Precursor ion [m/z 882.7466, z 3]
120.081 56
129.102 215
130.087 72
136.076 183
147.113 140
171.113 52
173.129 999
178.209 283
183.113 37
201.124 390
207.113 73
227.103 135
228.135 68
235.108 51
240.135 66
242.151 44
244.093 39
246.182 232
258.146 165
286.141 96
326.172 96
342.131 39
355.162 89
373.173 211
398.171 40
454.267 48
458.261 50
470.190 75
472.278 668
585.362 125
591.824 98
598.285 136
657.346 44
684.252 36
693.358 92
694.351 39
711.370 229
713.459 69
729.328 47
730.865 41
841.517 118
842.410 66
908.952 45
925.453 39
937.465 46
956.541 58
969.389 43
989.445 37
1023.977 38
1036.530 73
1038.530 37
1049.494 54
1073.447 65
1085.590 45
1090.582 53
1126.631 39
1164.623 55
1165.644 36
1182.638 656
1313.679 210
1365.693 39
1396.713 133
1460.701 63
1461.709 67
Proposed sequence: SLGDLNN(+0.98)DENLM(+15.99)MPEDQKLPEVK, 70%; or SLGDLNNDEN(+0.98)LM(+15.99)MPEDQKLPEVK, 15%; or SLGDLN(+0.98)NDENLM(+15.99)MPEDQKLPEVK, 15%
Fragment annotation for the leading candidate: y1-H2O (129.102), y1-NH3 (130.087), y1 (147.113), LG internal (171.113), a2 (173.129), b2-H2O (183.113), b2 (201.124), PE internal (227.103), LN internal (228.135), b3-H2O (240.135), EN internal (244.093), y2 (246.182), b3 (258.146), LGD internal (286.141), PEV internal (326.172), PED internal (342.131), b4-H2O (355.162), b4 (373.173), y4-H2O (454.267), PEDQ internal (470.190), y4 (472.278), y5 (585.362), y10++ (591.824), PEDQK internal (598.285), y11++ (657.346), PEDQKL internal (711.370), y6 (713.459), y12++ (730.865), y7 (841.517), y15++ (908.952), y8 (956.541), y17++ (1023.977), b10 (1073.447), y9 (1085.590), y10-H2O (1164.623), y10-H2O 13C (1165.644), y10 (1182.638), y11 (1313.679), y12-CH4SO (1396.713)

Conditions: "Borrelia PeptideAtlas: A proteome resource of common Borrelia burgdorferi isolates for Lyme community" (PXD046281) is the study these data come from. Organism: Borreliella burgdorferi. Sample conditions: run type: fraction series; strain: B31-5A4; extract: total proteome, high pH reversed-phase fractionation; fraction: fraction 10.